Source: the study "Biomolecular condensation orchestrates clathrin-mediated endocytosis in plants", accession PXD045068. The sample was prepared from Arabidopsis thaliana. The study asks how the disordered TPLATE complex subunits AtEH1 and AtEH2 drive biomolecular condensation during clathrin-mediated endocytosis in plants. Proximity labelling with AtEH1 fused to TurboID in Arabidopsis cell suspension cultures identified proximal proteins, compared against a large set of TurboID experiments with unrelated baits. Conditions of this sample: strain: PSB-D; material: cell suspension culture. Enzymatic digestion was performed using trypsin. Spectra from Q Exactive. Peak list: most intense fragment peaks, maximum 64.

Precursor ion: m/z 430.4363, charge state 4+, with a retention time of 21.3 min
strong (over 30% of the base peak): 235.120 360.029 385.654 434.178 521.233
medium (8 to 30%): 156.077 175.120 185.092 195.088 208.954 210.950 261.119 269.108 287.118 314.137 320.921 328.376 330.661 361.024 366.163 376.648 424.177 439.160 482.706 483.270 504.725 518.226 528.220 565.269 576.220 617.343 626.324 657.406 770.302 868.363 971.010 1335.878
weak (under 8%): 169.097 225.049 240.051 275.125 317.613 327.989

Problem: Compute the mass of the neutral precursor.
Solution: 1717.716 Da, which is the difference m/z − 1.00728 multiplied by 4.

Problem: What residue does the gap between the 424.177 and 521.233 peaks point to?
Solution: With a residue mass of 97.053, proline (P) matches the gap of 97.056.

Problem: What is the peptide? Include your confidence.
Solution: GHHHGEDPPAYPHMH (confidence 99%)

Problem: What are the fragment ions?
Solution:
  156.08 y1
  169.10 PA internal
  195.09 b2
  235.12 PH internal
  261.12 y4^2+
  269.11 y2-H2O
  275.13 HH internal
  287.12 y2
  314.14 b3-H2O
  366.16 PHM internal
  376.65 b7-H2O^2+
  385.65 b7^2+
  424.18 y3
  434.18 b8^2+
  439.16 HGED internal
  482.71 b9^2+
  518.23 b10^2+
  521.23 y4
  770.30 b7